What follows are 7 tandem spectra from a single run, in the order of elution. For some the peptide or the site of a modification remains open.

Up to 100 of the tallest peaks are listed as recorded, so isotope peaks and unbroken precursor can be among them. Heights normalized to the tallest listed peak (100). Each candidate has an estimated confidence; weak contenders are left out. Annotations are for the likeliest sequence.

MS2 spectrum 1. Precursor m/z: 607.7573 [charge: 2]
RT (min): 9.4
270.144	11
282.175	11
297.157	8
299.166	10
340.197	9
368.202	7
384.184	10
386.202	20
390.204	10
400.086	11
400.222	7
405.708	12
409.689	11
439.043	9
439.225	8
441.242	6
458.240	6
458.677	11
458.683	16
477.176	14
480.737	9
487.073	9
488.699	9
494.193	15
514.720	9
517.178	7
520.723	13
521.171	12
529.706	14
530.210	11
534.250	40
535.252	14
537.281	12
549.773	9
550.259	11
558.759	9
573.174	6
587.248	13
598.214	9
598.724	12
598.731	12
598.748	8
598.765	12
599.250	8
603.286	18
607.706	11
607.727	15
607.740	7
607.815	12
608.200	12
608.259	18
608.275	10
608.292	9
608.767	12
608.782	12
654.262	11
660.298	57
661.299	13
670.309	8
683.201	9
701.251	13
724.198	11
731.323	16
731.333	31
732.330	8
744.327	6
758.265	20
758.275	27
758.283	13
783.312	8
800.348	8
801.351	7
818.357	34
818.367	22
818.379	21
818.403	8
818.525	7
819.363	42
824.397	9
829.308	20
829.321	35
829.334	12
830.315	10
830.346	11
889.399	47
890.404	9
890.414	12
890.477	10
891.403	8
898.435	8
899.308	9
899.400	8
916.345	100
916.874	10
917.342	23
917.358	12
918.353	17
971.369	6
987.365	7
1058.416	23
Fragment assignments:
y9+ 916.35
y7-H3PO4+ 660.30
y10-H3PO4+ 889.40
y5+ 534.25
y8-H3PO4+ 731.33
y7+ 758.28
y11+ 1058.42
y9+ 13C 917.34
y9-H3PO4+ 818.37
b5+ 386.20
y8+ 829.31
y9+ 13C2 918.35
y10++ 494.19
y11++ 529.71
y5+ 13C 535.25
y7-H3PO4+ 13C 661.30
y6+ 701.25
y9-H3PO4++ 409.69
y11++ 13C 530.21
y9++ 458.68
b4+ 299.17
y3+ 390.20
y8+ 13C 830.32
parent-H3PO4++ 558.76
y9-NH3+ 899.31
y10-H3PO4+ 13C 890.40
b9-H3PO4+ 670.31
parent-NH3++ 599.25
y8-H3PO4+ 13C 732.33
y10-H3PO4+ 13C2 891.40
b6-H2O+ 439.23
parent-H2O++ 598.75
y10+ 987.37
Possible sequences:
#1 GVAASAGS[+79.9663]SGENK: 85%
#2 GVAASAGSS[+79.9663]GENK: 15%
The fragments leave the site open.
Formula: C44H76N15O23P
Monoisotopic mass: 1213.4976 Da
Cleavages seen: 8 of 12
From protein: Replication factor C subunit 4 (RFC4, P35249)
Residues the ladder does not order: G1-V2, S9-G10, E11-K13

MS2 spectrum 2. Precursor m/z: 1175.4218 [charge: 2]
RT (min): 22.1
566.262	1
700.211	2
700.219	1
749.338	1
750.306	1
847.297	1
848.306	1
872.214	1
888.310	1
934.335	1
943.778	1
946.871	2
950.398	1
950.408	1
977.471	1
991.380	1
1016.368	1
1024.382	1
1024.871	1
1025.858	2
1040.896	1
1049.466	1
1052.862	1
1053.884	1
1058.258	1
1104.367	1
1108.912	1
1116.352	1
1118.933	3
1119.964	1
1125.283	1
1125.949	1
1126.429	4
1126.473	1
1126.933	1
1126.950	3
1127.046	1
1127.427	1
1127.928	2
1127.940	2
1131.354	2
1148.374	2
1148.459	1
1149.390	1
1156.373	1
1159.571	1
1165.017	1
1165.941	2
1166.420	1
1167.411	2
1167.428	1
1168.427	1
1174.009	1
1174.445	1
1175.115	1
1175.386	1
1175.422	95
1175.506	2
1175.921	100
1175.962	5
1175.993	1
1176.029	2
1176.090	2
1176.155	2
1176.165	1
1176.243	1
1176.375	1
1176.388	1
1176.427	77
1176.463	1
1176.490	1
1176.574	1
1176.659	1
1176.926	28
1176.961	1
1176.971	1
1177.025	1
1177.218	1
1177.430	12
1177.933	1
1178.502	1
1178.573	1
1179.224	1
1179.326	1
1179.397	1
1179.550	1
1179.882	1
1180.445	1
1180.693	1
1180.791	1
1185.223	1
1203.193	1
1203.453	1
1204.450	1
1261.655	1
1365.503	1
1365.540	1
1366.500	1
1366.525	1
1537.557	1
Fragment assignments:
parent++ 13C 1175.92
parent++ 1175.42
parent-H3PO4++ 1126.43
parent-H3PO4++ 13C3 1127.93
b11-NH3+ 1131.35
y21-H3PO4++ 946.87
b11+ 1148.37
y9+ 847.30
y23++ 1052.86
y12-H3PO4+ 950.41
y10+ 934.34
parent-H3PO4++ 13C 1126.93
y9-H3PO4+ 749.34
parent-H3PO4++ 13C2 1127.43
y6+ 566.26
parent-H2O++ 1166.42
b6+ 700.22
y15+ 1365.54
y9+ 13C 848.31
y22++ 1024.38
y11+ 991.38
Possible sequences:
#1 NMGGPY[+79.9663]GGGNYGPGGSGGS[+79.9663]GGYGGR: 65%
#2 NMGGPYGGGNY[+79.9663]GPGGSGGS[+79.9663]GGYGGR: 20%
The fragments leave the site open.
From protein: Heterogeneous nuclear ribonucleoproteins A2/B1 (HNRNPA2B1, P22626)

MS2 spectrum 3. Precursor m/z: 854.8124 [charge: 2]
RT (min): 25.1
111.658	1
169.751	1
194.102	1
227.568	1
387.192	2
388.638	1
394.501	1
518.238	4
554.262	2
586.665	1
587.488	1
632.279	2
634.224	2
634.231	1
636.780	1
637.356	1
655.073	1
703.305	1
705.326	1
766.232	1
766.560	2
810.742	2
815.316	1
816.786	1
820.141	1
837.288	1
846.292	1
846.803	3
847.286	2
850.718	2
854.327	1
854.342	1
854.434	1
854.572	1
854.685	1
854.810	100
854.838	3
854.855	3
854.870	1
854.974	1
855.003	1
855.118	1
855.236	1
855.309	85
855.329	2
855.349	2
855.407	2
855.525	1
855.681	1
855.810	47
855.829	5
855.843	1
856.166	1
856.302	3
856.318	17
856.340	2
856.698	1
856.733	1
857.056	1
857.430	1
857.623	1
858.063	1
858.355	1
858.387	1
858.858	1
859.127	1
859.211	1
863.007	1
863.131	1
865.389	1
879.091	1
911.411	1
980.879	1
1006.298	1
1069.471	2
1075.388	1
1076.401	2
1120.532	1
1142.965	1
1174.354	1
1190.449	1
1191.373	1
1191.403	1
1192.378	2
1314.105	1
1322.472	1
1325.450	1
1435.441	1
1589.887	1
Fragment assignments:
parent++ 854.81
y4+ 518.24
y3+ 387.19
b4+ 634.22
y5+ 632.28
y8+ 1075.39
y6+ 703.31
b6+ 1006.30
b8+ 1191.37
parent-NH3++ 846.29
b8-NH3+ 1174.35
Possible sequences:
#1 KFY[+79.9663]DY[+79.9663]EANMPDR: 90%
Formula: C69H99N17O28P2S
Monoisotopic mass: 1707.6041 Da
Cleavages seen: 5 of 11
From protein: Uncharacterized protein NKAPD1 (NKAPD1, Q6ZUT1)
Residues the ladder does not order: K1-D4, Y5-E6, P10-R12

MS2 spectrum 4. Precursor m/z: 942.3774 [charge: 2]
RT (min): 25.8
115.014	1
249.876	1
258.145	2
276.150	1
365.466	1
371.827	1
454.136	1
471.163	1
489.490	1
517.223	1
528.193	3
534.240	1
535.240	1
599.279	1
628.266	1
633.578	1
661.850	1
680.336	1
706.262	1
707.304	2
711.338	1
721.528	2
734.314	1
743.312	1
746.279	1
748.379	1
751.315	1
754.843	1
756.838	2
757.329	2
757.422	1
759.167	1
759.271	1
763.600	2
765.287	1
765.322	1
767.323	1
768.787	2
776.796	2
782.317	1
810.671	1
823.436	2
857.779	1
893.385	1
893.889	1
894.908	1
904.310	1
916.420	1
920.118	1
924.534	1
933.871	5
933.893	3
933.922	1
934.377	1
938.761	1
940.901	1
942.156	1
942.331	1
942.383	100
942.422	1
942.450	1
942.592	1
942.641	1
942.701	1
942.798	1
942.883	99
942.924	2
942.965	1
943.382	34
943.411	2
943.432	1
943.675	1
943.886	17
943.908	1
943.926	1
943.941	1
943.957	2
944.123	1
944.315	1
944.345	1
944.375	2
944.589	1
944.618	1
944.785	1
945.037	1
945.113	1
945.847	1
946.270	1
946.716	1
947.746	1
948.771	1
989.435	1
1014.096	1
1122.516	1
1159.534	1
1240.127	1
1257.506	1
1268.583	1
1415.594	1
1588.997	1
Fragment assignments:
parent++ 942.38
parent-NH3++ 933.87
b4+ 528.19
y12++ 756.84
y2-H2O+ 258.15
y11++ 707.30
y2+ 276.15
parent-H3PO4++ 893.39
parent-NH3++ 13C 934.38
y4-NH3+ 517.22
y4+ 534.24
parent-H3PO4++ 13C 893.89
y9+ 1257.51
b3-NH3+ 454.14
b3+ 471.16
y6+ 748.38
Possible sequences:
#1 Y[+79.9663]QVGVHY[+79.9663]ELTEEEK: 98%
Formula: C77H116N18O33P2
Monoisotopic mass: 1882.7427 Da
Cleavages seen: 7 of 13
From protein: Cytoplasmic dynein 1 heavy chain 1 (DYNC1H1, Q14204)
Residues the ladder does not order: Y1-Q2, H6-E8, L9-T10, E13-K14

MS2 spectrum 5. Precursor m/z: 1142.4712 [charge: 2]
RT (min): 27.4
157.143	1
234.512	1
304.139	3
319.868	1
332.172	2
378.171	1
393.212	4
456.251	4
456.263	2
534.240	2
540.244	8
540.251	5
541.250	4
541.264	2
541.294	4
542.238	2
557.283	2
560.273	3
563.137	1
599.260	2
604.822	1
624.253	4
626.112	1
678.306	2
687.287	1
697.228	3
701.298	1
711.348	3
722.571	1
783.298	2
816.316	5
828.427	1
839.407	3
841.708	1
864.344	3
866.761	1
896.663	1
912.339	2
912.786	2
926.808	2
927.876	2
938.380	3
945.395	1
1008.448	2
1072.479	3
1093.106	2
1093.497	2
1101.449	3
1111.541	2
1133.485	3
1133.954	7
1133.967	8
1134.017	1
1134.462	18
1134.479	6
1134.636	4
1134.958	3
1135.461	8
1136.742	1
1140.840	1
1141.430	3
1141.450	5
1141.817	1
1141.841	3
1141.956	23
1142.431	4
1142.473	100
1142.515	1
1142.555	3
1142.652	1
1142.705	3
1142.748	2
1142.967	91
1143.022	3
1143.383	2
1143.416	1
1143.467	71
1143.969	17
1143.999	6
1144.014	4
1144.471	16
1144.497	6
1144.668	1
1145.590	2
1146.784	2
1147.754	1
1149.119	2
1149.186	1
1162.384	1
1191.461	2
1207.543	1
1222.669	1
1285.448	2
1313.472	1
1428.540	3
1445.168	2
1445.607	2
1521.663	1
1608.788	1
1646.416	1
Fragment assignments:
parent++ 1142.47
parent-NH3++ 13C 1134.46
parent-NH3++ 13C3 1135.46
parent-NH3++ 1133.95
y7+ 816.32
b5-NH3+ 540.25
b4-NH3+ 393.21
parent-NH3++ 13C2 1134.96
b7+ 711.35
y15++ 864.34
b8+ 839.41
parent-H2O++ 1133.49
b5+ 557.28
parent-H3PO4++ 1093.50
y6+ 701.30
y17-H3PO4++ 945.40
Possible sequences:
#1 QPAIM[+15.9949]PGQS[+79.9663]YGLEDGSC[+57.0215]SYK: 50%
#2 QPAIM[+15.9949]PGQSY[+79.9663]GLEDGSC[+57.0215]SYK: 40%
#3 anything else: 10%
The fragments leave the site open.
From protein: Heterogeneous nuclear ribonucleoprotein L (HNRNPL, P14866)

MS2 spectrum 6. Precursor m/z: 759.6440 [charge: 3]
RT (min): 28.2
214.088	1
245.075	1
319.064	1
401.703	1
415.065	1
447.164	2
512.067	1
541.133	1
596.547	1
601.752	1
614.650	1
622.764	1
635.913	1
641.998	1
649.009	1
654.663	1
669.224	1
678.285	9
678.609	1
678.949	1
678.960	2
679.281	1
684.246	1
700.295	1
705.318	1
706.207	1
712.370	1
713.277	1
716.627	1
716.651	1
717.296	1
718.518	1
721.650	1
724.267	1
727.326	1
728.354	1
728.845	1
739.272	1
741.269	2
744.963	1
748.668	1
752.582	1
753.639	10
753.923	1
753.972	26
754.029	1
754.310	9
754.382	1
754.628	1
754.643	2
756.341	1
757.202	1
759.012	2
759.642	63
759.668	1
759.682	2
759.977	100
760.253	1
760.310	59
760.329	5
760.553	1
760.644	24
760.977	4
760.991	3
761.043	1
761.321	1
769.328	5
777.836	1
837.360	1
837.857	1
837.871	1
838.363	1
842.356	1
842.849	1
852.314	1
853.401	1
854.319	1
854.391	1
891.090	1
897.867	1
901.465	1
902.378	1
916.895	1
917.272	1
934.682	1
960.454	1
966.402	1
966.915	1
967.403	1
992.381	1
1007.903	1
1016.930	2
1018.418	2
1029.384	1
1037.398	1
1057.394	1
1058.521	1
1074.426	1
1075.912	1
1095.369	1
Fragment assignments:
parent+++ 13C 759.98
parent+++ 759.64
parent+++ 13C2 760.31
parent-NH3+++ 753.97
parent+++ 13C3 760.64
parent-H2O+++ 753.64
parent-NH3+++ 13C 754.31
y15+++ 678.29
y3+ 447.16
parent-NH3+++ 13C2 754.64
b6+ 741.27
y15++ 1016.93
y14++ 966.40
y12++ 13C 837.86
y16++ 1074.43
b16-NH3++ 1057.39
b12-H2O++ 777.84
y12++ 837.36
y12++ 13C2 838.36
a6+ 713.28
y10++ 700.30
b13-H2O++ 842.36
b2+ 245.08
b15++ 1037.40
y16+++ 716.63
y6+ 852.31
b10-H2O++ 622.76
Possible sequences:
#1 EDTEEHHLRDYFEEY[+79.9663]GK: 98%
Formula: C96H134N25O38P
Monoisotopic mass: 2275.9059 Da
Cleavages seen: 9 of 16
From protein: Heterogeneous nuclear ribonucleoproteins A2/B1 (HNRNPA2B1, P22626)
Residues the ladder does not order: L8-Y11, F12-E14, G16-K17

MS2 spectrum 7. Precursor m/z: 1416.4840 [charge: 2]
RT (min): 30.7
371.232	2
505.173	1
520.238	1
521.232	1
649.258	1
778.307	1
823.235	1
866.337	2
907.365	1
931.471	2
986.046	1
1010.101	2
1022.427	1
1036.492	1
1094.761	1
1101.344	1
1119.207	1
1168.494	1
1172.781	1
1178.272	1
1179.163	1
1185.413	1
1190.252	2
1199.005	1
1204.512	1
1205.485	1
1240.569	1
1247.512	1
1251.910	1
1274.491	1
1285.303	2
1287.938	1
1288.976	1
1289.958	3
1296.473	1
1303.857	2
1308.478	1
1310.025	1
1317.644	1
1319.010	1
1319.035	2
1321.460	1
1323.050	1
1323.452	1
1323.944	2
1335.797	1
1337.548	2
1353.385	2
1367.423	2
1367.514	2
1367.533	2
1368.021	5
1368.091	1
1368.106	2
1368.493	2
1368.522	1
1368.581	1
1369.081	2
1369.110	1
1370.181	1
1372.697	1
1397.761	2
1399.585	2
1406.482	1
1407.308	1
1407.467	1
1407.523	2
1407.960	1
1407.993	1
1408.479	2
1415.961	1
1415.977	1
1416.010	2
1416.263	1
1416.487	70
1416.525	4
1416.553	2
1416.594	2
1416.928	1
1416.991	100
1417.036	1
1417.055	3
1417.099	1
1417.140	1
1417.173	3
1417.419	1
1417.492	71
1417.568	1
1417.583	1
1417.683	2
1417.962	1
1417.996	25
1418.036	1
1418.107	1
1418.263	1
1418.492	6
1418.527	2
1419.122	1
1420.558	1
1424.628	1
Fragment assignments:
parent-H3PO4++ 13C 1368.02
parent-H3PO4++ 1367.51
b4+ 371.23
y21++ 13C 1323.94
y5+ 649.26
parent-NH3++ 1407.99
y21++ 1323.45
y7+ 907.37
parent-H2O++ 1407.47
y4+ 520.24
b11+ 1204.51
y6+ 778.31
y20++ 1287.94
parent-H2O++ 13C 1407.96
Possible sequences:
#1 VSALEEDMDDVES[+79.9663]S[+79.9663]EEEEEEDEK: 90%
Formula: C105H164N24O61P2S
Monoisotopic mass: 2830.9665 Da
Cleavages seen: 8 of 22
From protein: Pre-mRNA-splicing factor 38A (PRPF38A, Q8NAV1)
Residues the ladder does not order: V1-S2, E5-V11, E12-E16, E20-K23

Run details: This sample is of Homo sapiens origin. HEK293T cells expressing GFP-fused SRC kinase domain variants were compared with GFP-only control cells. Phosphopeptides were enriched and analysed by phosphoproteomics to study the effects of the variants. Conditions of this sample: strain: HEK293T; material: cell lysate; extract: TiO2 phosphopeptide enrichment. Cleaved with trypsin.